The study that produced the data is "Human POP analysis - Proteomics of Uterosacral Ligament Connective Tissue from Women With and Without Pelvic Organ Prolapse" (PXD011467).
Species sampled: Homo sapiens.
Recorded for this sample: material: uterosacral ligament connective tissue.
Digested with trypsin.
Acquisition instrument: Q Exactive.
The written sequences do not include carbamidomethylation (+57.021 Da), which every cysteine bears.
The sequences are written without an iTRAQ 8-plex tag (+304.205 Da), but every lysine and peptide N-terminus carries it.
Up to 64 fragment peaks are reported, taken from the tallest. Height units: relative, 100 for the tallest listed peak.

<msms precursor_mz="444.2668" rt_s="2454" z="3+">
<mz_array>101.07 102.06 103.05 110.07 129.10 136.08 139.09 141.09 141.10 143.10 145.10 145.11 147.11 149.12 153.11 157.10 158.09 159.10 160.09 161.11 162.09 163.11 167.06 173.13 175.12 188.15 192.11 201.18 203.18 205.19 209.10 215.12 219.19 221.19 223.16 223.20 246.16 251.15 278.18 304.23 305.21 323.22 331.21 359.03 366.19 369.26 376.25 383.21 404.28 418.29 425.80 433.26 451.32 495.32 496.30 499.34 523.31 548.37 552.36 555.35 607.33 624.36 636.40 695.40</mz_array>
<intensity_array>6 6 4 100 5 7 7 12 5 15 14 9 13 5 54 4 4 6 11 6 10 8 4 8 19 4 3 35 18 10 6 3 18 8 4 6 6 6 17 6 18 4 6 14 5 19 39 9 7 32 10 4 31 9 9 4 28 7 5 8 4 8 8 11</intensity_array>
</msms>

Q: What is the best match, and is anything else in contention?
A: AFLAQIHAR 99%

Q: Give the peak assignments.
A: 101.07 (imm(Q)) | 110.07 (imm(H)) | 158.09 (y1-NH3+) | 175.12 (y1+) | 192.11 (y3++) | 246.16 (y2+) | 366.19 (y3-NH3+) | 376.25 (b1+) | 383.21 (y3+) | 495.32 (a2+) | 496.30 (y4+) | 523.31 (b2+) | 607.33 (y5-NH3+) | 624.36 (y5+) | 636.40 (b3+) | 695.40 (y6+)

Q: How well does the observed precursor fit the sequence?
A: A theoretical m/z of 444.2681 puts the error at -2.9 ppm.

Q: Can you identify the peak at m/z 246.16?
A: The signal at m/z 246.16 corresponds to y2+, namely the last 2 residues (AR), charge 1+.